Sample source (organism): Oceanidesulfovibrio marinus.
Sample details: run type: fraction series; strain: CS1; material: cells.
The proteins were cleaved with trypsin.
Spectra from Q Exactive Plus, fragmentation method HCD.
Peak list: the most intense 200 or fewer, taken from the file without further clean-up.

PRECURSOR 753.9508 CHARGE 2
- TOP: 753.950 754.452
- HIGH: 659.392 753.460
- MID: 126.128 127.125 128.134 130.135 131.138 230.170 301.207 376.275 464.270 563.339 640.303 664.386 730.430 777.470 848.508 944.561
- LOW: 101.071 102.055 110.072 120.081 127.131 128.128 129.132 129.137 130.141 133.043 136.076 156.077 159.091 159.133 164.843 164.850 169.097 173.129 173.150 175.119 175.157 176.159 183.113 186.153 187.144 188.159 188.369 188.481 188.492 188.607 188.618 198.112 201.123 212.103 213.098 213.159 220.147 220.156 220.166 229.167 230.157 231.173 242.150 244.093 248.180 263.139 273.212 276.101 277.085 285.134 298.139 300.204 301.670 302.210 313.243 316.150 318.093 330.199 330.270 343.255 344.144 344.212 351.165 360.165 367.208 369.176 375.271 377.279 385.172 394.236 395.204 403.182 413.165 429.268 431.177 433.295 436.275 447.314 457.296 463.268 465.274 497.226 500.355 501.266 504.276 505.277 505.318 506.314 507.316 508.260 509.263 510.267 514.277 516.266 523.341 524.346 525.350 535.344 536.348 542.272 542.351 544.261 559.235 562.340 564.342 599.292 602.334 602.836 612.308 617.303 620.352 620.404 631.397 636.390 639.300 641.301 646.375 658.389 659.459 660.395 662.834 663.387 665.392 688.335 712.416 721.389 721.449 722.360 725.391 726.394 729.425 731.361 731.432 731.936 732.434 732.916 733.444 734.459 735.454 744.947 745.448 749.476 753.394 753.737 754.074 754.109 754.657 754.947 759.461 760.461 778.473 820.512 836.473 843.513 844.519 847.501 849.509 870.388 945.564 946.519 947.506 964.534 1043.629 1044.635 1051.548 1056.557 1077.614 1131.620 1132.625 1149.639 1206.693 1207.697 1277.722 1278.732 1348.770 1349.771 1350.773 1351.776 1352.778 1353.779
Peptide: [TMT6plex]-AYVTLAPGEK[TMT6plex] (prob. 99%)
Theoretical neutral mass: 1505.8859 Da
Mass error: +0.7 ppm
Share of listed intensity explained: 75%
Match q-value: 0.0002
Protein: Large ribosomal subunit protein uL23 (rplW, A0A6P1ZCS1)
Measured neutral mass: 1505.887 Da
Residues the ladder does not order: none
Peak annotations: 376.275: y1; 505.318: y2; 562.340: y3; 659.392: y4; 730.430: y5; 843.513: y6; 944.561: y7; 1043.629: y8; 1206.693: y9; 301.207: b1; 464.270: b2; 563.339: b3; 664.386: b4; 777.470: b5; 848.508: b6; 1131.620: b9; 712.416: y5-H2O; 646.375: b4-H2O; 759.461: b5-H2O; 273.212: a1; 436.275: a2; 535.344: a3; 636.390: a4; 749.476: a5; 820.512: a6; 744.947: p-H2O++; 753.950: p++; 169.097: internal AP; 173.129: internal VT-CO; 183.113: internal VT-H2O; 201.123: internal VT; 263.139: internal YV; 102.055: imm(E); 136.076: imm(Y); 230.170: tag ion; 126.128: reporter; 127.125: reporter; 127.131: reporter; 128.128: reporter; 128.134: reporter; 129.132: reporter; 129.137: reporter; 130.135: reporter; 130.141: reporter; 131.138: reporter; 231.173: tag ion isotope; 302.210: b1 isotope; 377.279: y1 isotope; 465.274: b2 isotope; 536.348: a3 isotope; 564.342: b3 isotope; 660.395: y4 isotope; 665.392: b4 isotope; 731.432: y5 isotope; 732.434: y5 2nd isotope; 733.444: y5 3rd isotope; 745.448: p-H2O++ isotope; 754.452: p++ isotope; 760.461: b5-H2O isotope; 778.473: b5 isotope; 844.519: y6 isotope; 849.509: b6 isotope; 945.564: y7 isotope; 1044.635: y8 isotope; 1132.625: b9 isotope; 1207.697: y9 isotope